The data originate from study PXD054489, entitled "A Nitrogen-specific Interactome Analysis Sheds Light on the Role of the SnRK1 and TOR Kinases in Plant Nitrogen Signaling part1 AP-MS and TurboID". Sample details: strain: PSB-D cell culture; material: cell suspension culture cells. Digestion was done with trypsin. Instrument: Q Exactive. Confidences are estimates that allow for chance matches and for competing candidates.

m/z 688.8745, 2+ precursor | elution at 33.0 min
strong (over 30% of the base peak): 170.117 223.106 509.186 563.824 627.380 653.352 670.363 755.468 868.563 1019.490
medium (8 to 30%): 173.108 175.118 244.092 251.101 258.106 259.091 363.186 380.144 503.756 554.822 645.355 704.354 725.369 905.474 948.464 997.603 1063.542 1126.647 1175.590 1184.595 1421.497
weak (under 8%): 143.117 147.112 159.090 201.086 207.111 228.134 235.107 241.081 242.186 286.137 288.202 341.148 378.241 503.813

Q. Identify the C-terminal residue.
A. R, arginine.

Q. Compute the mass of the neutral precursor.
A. The calculation (m/z − 1.00728) × 2 returns 1375.734 Da.

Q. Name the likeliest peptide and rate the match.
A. SYEEIKPEIIR, secure

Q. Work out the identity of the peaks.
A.
y5 627.380
y6 755.468
a2 223.106
y7 868.563
b4 509.186
y9²⁺ 563.824
y9 1126.647
b2 251.101
b3 380.144
y8 997.603
y1 175.118
y9-H2O²⁺ 554.822
int(EE) 259.091
y10²⁺ 645.355
y2 288.202
int(IK) 242.186
y6²⁺ 378.241
int(EE-H2O) 241.081